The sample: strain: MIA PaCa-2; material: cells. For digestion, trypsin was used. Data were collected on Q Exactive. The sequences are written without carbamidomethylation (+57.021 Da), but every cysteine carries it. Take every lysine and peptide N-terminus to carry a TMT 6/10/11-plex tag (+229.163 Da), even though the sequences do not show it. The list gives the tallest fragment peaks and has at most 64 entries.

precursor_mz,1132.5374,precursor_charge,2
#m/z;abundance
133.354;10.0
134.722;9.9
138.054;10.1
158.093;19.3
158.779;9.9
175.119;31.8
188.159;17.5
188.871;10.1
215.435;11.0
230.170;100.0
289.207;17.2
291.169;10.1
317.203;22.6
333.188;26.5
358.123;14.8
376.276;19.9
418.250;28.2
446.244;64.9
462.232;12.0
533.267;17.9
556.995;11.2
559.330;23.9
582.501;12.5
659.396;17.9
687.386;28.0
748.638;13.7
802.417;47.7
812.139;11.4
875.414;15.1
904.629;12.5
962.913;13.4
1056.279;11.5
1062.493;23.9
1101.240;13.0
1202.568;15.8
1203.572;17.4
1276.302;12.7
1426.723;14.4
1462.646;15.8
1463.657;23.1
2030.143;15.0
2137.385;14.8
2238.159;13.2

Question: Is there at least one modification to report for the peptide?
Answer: No modification to report.

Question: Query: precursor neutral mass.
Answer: 2263.060 Da, i.e. (m/z − 1.00728) × 2.

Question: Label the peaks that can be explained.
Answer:
  158.093 y1-17
  175.119 y1
  230.170 whole tag
  289.207 a1
  317.203 b1
  333.188 y3
  418.250 a2
  446.244 b2
  462.232 y4
  533.267 y5
  559.330 b3
  659.396 a4
  687.386 b4
  802.417 b5
  875.414 y8
  1062.493 b7
  1202.568 y11
  1203.572 y11 M+1
  1462.646 y13
  1463.657 y13 M+1

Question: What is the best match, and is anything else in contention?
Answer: SELQDMEAQQVNEAESAR
Confidence in the match: 99%